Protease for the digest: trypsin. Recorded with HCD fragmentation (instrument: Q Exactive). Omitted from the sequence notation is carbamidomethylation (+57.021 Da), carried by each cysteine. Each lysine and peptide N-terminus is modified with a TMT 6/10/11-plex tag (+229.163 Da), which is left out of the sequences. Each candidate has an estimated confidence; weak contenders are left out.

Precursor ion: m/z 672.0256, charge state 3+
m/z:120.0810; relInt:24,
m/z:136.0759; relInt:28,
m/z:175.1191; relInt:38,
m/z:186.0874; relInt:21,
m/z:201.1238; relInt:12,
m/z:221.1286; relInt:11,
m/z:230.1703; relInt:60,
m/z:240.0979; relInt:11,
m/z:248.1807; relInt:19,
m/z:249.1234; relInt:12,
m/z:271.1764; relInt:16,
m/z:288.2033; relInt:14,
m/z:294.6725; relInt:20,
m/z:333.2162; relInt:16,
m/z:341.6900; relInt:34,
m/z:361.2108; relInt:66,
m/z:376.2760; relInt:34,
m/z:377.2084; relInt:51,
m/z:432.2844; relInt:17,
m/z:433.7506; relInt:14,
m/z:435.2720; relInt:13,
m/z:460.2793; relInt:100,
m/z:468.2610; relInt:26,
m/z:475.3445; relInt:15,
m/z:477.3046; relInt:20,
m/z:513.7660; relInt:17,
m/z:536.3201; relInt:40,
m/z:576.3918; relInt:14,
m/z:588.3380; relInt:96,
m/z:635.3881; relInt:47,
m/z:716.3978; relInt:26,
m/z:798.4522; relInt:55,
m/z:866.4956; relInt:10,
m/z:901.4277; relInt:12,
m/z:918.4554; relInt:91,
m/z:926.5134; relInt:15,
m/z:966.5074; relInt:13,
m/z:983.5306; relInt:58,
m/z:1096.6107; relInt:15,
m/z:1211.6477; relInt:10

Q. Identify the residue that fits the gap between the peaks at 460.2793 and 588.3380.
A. The match is glutamine (Q): gap 128.0587, residue mass 128.0586.

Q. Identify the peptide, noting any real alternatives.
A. MVQQSDLGQYVTFLR
Posterior probability: 99%

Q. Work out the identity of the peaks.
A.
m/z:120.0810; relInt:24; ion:immonium F,
m/z:136.0759; relInt:28; ion:immonium Y,
m/z:175.1191; relInt:38; ion:y1,
m/z:186.0874; relInt:21; ion:internal-GQ,
m/z:201.1238; relInt:12; ion:internal-VT,
m/z:221.1286; relInt:11; ion:internal-TF-CO,
m/z:230.1703; relInt:60; ion:tag ion,
m/z:240.0979; relInt:11; ion:?,
m/z:248.1807; relInt:19; ion:?,
m/z:249.1234; relInt:12; ion:internal-TF,
m/z:271.1764; relInt:16; ion:y2-NH3,
m/z:288.2033; relInt:14; ion:y2,
m/z:294.6725; relInt:20; ion:?,
m/z:333.2162; relInt:16; ion:a1,
m/z:341.6900; relInt:34; ion:?,
m/z:361.2108; relInt:66; ion:b1,
m/z:376.2760; relInt:34; ion:?,
m/z:377.2084; relInt:51; ion:?,
m/z:432.2844; relInt:17; ion:a2,
m/z:433.7506; relInt:14; ion:?,
m/z:435.2720; relInt:13; ion:y3,
m/z:460.2793; relInt:100; ion:b2,
m/z:468.2610; relInt:26; ion:?,
m/z:475.3445; relInt:15; ion:?,
m/z:477.3046; relInt:20; ion:?,
m/z:513.7660; relInt:17; ion:?,
m/z:536.3201; relInt:40; ion:y4,
m/z:576.3918; relInt:14; ion:?,
m/z:588.3380; relInt:96; ion:b3,
m/z:635.3881; relInt:47; ion:y5,
m/z:716.3978; relInt:26; ion:b4,
m/z:798.4522; relInt:55; ion:y6,
m/z:866.4956; relInt:10; ion:?,
m/z:901.4277; relInt:12; ion:b6-NH3,
m/z:918.4554; relInt:91; ion:b6,
m/z:926.5134; relInt:15; ion:y7,
m/z:966.5074; relInt:13; ion:y8-NH3,
m/z:983.5306; relInt:58; ion:y8,
m/z:1096.6107; relInt:15; ion:y9,
m/z:1211.6477; relInt:10; ion:y10

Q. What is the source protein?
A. Alpha-1,3/1,6-mannosyltransferase ALG2 (ALG2, Q9H553), residues 287 to 301.

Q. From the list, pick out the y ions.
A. y1, y2, y3, y4, y5, y6, y7, y8, y9 and y10.

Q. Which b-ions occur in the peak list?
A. b1, b2, b3, b4 and b6.

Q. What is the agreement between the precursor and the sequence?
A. Compared with the calculated m/z (672.0258), the error amounts to -0.3 ppm.